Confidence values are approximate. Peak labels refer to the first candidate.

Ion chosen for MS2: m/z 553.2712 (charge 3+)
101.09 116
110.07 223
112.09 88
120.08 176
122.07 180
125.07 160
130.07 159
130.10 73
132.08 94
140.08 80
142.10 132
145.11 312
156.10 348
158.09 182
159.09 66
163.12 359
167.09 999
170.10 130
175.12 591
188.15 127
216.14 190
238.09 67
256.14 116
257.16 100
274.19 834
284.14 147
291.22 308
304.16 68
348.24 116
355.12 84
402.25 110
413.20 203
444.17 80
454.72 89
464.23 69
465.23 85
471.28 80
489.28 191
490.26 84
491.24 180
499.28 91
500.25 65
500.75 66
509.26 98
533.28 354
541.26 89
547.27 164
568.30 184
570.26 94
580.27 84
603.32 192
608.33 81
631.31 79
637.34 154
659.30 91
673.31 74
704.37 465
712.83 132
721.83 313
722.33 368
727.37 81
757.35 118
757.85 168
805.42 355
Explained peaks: 175.12 y1, 274.19 y2, 402.25 y3, 489.28 y4, 603.32 y5, 704.37 y6, 805.42 y7, 500.25 y8++, 580.27 y9++, 673.31 y10++, 721.83 y11++, 216.14 b1, 499.28 b3, 659.30 b4, 158.09 y1-NH3, 257.16 y2-NH3, 491.24 y8-H2O++, 712.83 y11-H2O++, 188.15 a1, 471.28 a3, 631.31 a4, 547.27 prec-H2O+++, 256.14 int(PW-CO), 284.14 int(PW), 355.12 int(C[Carbamidomethyl]H[Carbamidomethyl]), 444.17 int(PWC[Carbamidomethyl]), 110.07 imm(H), 112.09 imm(R-NH3), 159.09 imm(W), 145.11 whole tag, 500.75 y8++ iso1, 722.33 y11++ iso1
Suggested sequence: [iTRAQ4plex]-APWC[Carbamidomethyl]H[Carbamidomethyl]TTNSQVR (fairly high)
Monoisotopic mass: 1656.7913 Da | Precursor mass error: +0.3 ppm | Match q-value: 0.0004 | Taxon: Homo sapiens | Precursor neutral mass: 1656.792 Da | Order taken from the database: none

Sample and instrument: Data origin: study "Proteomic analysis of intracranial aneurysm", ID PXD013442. The sample derives from Homo sapiens. Conditions of this sample: material: brain vessel tissue; groups in itraq mix: control and three intracranial aneurysm subgroups (pooled). The peptides result from digestion with trypsin. These are HCD spectra acquired on LTQ Orbitrap.